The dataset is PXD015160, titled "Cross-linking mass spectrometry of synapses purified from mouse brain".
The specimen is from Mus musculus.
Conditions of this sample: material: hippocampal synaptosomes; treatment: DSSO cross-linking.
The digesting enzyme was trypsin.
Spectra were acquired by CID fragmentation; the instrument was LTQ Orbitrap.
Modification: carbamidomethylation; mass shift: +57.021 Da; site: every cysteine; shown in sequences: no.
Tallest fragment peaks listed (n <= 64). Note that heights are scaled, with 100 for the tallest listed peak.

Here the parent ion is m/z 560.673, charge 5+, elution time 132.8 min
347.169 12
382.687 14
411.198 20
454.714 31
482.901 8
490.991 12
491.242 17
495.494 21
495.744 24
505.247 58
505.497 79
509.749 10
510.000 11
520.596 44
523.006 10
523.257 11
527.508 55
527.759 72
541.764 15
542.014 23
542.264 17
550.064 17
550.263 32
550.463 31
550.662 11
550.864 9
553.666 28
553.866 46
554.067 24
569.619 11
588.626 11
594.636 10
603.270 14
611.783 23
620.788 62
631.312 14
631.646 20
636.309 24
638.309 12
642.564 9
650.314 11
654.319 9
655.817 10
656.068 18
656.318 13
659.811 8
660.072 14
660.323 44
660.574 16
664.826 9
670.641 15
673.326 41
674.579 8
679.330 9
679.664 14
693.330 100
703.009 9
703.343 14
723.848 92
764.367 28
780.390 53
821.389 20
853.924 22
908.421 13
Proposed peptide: SGAFGHLFRPDNFIFGQSGAGNNW[Trp->Kynurenin]AK [0.35]
Observed mass: 2798.329 Da
Matched peaks: 347.169 y6 2+, 382.687 y7 2+, 411.198 y8 2+, 454.714 y9 2+, 482.901 b13 3+, 520.596 b14 3+, 569.619 b15 3+, 588.626 b16 3+, 611.783 y12-H2O 2+, 620.788 y12 2+, 631.312 b17 3+, 631.646 b17 3+ isotope, 636.309 y5, 650.314 b12 2+, 660.323 b18 3+, 679.330 b19 3+, 679.664 b19 3+ isotope, 693.330 y6, 703.009 b20 3+, 703.343 b20 3+ isotope, 723.848 b13 2+, 764.367 y7, 780.390 b14 2+, 821.389 y8, 853.924 b15 2+, 908.421 y9